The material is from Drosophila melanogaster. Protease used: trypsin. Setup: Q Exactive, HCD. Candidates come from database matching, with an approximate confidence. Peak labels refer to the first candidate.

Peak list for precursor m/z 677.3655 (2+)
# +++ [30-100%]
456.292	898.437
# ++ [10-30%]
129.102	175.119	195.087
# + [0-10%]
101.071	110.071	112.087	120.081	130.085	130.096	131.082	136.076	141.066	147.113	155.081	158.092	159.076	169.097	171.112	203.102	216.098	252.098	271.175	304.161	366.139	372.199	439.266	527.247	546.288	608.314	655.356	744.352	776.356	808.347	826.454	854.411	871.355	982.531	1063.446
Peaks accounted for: 175.12 -> y1+, 456.29 -> y4+, 982.53 -> y9+, 216.10 -> b2+, 372.20 -> b3+, 898.44 -> b8+, 158.09 -> y1-NH3+, 271.18 -> y2-NH3+, 439.27 -> y4-NH3+, 169.10 -> int(PA), 527.25 -> int(PNSID), 112.09 -> imm. R-NH3
Assignment: TNRPNSIDPALR
Conf.: 80%
Competing matches: anything else (confidence 20%)
Observed mass: 1352.716 Da